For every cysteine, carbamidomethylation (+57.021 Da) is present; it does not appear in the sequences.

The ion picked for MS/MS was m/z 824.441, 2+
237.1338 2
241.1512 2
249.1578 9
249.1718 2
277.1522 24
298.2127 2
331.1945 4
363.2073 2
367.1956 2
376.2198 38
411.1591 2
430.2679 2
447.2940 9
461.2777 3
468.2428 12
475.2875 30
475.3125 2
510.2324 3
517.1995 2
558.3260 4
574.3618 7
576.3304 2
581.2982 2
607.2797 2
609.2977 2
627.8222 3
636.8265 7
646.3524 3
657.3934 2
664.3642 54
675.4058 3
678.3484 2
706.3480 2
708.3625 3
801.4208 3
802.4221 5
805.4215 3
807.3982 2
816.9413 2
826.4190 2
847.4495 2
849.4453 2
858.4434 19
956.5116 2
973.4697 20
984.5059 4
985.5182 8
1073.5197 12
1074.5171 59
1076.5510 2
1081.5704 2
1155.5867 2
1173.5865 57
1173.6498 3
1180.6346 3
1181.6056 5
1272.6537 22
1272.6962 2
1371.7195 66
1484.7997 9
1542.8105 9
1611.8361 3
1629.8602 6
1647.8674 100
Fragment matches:
367.1956: y3 +GYK
468.2428: y4 +T
664.3642: y6 +PV
801.4208: y7 +H
858.4434: y8 +G
973.4697: y9 +D
1074.5171: y10 +T
1173.5865: y11 +V
1272.6537: y12 +V
636.8265: y12^2+
1371.7195: y13 +V
1484.7997: y14 +I
277.1522: b2 +YI
376.2198: b3 +V
475.2875: b4 +V
574.3618: b5 +V
675.4058: b6 +T
847.4495: b8 +DG
984.5059: b9 +H
1081.5704: b10 +P
1180.6346: b11 +V
646.3524: y6-H2O
1155.5867: y11-H2O
627.8222: y12-H2O^2+
657.3934: b6-H2O
249.1578: a2
447.2940: a4
956.5116: a9
1647.8674: parent
298.2127: int. VVV
411.1591: int. TDGH
Ranking: {"YIVVVTDGHPVTGYK": "99%"}
Modified residues: none | Elemental formula: C77H118N18O22 | Order not shown by the fragments: G13-K15

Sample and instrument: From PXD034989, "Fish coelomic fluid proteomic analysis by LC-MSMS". Cleaved with trypsin. The peptides were measured on timsTOF Pro.